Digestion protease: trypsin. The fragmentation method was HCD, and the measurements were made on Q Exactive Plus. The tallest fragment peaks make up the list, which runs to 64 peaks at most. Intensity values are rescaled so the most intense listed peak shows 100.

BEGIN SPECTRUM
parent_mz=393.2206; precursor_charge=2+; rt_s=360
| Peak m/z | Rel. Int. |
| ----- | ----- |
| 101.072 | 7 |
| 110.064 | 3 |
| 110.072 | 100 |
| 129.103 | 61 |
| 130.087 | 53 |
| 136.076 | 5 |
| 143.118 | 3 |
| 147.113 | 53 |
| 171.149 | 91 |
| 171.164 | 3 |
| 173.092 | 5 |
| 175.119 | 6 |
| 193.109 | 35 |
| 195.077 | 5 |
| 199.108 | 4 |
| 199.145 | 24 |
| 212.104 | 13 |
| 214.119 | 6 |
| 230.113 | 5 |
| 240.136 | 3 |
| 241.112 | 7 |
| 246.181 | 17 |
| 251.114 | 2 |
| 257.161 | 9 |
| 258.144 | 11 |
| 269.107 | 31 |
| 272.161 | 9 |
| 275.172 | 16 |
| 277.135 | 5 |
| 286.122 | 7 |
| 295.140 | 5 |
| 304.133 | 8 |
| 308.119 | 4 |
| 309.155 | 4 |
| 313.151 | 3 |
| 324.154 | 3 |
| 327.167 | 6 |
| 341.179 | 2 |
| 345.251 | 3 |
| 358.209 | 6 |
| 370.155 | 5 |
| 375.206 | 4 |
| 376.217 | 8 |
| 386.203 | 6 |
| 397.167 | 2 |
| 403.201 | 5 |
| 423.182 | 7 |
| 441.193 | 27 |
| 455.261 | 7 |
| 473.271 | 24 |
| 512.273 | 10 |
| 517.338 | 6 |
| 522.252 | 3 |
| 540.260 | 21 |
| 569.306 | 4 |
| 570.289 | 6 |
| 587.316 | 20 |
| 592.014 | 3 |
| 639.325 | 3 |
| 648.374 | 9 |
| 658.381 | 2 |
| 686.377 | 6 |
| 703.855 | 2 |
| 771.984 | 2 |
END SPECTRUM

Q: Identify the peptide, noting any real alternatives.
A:
1) HMTGLVK (very high, 99%)

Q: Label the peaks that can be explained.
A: immonium H 110.07 | y1-H2O 129.10 | y1-NH3 130.09 | y1 147.11 | a2 241.11 | y2 246.18 | b2 269.11 | internal TGL 272.16 | b3 370.16 | internal MTGL 403.20 | a5 512.27 | y5 517.34 | b5-H2O 522.25 | b5 540.26 | b6 639.33 | y6 648.37

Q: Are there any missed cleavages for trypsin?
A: Count: 0.

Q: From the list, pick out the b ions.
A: b2, b3, b5 and b6.

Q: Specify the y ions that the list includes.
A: y1, y2, y5 and y6.

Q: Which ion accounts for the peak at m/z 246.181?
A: The peak at m/z 246.181 is assigned to y2, which represents the last 2 residues (VK), charge 1+.